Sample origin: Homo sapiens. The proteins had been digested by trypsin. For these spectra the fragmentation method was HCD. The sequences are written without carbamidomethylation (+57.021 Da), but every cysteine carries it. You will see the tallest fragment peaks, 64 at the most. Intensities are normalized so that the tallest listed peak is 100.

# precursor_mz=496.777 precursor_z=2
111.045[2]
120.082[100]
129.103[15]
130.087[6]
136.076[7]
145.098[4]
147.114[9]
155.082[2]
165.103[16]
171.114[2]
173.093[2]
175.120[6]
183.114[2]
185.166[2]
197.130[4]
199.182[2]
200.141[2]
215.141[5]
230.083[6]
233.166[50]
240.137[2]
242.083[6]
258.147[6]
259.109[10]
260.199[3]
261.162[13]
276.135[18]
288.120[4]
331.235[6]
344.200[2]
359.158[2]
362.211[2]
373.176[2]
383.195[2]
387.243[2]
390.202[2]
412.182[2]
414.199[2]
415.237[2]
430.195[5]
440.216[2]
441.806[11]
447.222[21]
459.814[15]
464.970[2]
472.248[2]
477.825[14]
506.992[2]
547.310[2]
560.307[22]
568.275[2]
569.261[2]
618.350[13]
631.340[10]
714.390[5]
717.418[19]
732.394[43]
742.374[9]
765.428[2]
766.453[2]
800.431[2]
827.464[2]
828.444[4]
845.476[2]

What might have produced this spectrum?
FLTALGNEK
How sure: 99%

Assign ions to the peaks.
147.114 [y1] | 390.202 [y3] | 447.222 [y4] | 560.307 [y5] | 631.340 [y6] | 732.394 [y7] | 845.476 [y8] | 261.162 [b2] | 362.211 [b3] | 129.103 [y1-18] | 130.087 [y1-17] | 258.147 [y2-18] | 373.176 [y3-17] | 430.195 [y4-17] | 714.390 [y7-18] | 827.464 [y8-18] | 828.444 [y8-17] | 344.200 [b3-18] | 415.237 [b4-18] | 233.166 [a2] | 145.098 [int. TA-28] | 155.082 [int. TA-18] | 171.114 [int. LG] | 173.093 [int. TA] | 197.130 [int. LT-18] | 215.141 [int. LT] | 414.199 [int. LGNE] | 120.082 [imm. F]

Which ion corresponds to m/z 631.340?
It is y6 at m/z 631.340: the last 6 residues (ALGNEK), charge 1+.

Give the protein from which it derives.
Histone-lysine N-methyltransferase SETD2 (SETD2, Q9BYW2), residues 88 to 96.